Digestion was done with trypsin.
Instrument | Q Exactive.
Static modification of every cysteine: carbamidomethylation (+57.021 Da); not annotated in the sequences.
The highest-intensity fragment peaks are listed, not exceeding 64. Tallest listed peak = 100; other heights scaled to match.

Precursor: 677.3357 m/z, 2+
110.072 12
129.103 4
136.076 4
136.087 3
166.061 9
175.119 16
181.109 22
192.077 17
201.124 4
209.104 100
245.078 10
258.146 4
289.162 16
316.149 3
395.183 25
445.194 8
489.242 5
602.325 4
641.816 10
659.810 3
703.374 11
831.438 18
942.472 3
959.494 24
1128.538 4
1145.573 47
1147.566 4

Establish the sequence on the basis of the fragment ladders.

The precursor's neutral mass is 1352.657 Da, given m/z 677.3357 and charge 2+.

Reading from the C-terminal end, the y series starts at water plus a proton (19.018):
y1 175.119: +156.101 = R
y2 289.162: +114.043 = N
y4 489.242: +200.080 = maybe A + E; order not shown
y5 602.325: +113.083 = L/I
y6 703.374: +101.049 = T
y7 831.438: +128.064 = Q
y8 959.494: +128.056 = Q
y9 1145.573: +186.079 = W
MH+ minus the last y ion: 208.09 = maybe A + H; order not shown

Take a proton (1.007) as the start and read the b series from the N-terminus:
b2 209.104: +208.097 = maybe A + H; order not shown
b3 395.183: +186.079 = W

Putting the steps together: [208.097]WQQTL[200.080]NR. This is not a full sequence. Read L as L or I.

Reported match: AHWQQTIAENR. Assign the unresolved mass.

AH weighs 208.096, for the gap of 208.097.
AE weighs 200.080, for the gap of 200.080.
The peptide's calculated mass is 1352.659 Da.

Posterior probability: 99%
Assignments:
mz,ion
175.119,y1
289.162,y2
489.242,y4
602.325,y5
703.374,y6
831.438,y7
959.494,y8
1145.573,y9
641.816,y10^2
209.104,b2
395.183,b3
942.472,y8-NH3
1128.538,y9-NH3
181.109,a2
110.072,imm H